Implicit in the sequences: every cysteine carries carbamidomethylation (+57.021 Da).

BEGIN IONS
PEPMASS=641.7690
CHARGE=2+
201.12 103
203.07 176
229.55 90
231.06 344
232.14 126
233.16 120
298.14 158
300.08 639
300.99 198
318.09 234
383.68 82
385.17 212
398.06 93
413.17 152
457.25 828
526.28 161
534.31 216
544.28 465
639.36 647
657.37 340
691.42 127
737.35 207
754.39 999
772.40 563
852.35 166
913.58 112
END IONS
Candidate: DDSLDLS[Phospho]PQGR
Certainty: 0.60
Next best: DDS[Phospho]LDLSPQGR 0.40
The site of the modification is ambiguous.
Taxon: Homo sapiens
What each peak is under the best match:
SL internal	201.12
a2	203.07
b2	231.06
y2	232.14
b3-H2O	300.08
b3	318.09
b4-H2O	413.17
y4	457.25
y5-H3PO4	526.28
y6-H3PO4	639.36
y7-H3PO4	754.39
y7	852.35

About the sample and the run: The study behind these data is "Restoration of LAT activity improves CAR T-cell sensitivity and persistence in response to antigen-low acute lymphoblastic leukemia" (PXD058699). The biological material was derived from Homo sapiens. Enzymatic digestion was performed using trypsin. MS instrument: Q Exactive HF-X. Fragment m/z values are singly charged equivalents where a charge could be assigned, and as recorded otherwise.